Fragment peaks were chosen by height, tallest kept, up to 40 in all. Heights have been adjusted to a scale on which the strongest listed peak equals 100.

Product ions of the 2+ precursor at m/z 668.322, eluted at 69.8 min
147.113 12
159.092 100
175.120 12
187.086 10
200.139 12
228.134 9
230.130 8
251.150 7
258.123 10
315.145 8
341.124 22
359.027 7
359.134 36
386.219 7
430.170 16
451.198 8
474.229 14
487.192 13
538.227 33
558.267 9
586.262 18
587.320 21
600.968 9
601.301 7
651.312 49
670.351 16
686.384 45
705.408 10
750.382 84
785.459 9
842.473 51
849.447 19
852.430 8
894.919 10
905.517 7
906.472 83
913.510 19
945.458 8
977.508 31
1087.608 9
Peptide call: GDWAGVVLSM[+15.9949]ER
Assignment confidence: 0.99
Modified residues: oxidation on M10; Monoisotopic mass: 1334.6289 Da; Bonds covered: 8 of 11; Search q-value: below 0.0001; Species: Bos taurus
Annotated peaks:
| m/z | ion |
|---|---|
| 159.092 | imm W |
| 750.382 | y6 |
| 906.472 | y8 |
| 842.473 | y8-CH4SO |
| 651.312 | y5 |
| 686.384 | y6-CH4SO |
| 359.134 | b3 |
| 538.227 | y4 |
| 977.508 | y9 |
| 341.124 | b3-H2O |
| 913.510 | y9-CH4SO |
| 849.447 | y7 |
| 586.262 | b6 |
| 430.170 | b4 |
| 474.229 | y4-CH4SO |
| 487.192 | b5 |
| 175.120 | y1 |
| 258.123 | int(WA) |
| 558.267 | a6 |
| 228.134 | int(AGV) |
| 451.198 | y3 |
| 315.145 | int(WAG) |
| 230.130 | int(WA-CO) |

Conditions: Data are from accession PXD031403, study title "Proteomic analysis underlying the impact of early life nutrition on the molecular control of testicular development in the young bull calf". Organism: Bos taurus. Proteins were cut into peptides with trypsin. Spectra from Q Exactive, fragmentation method HCD.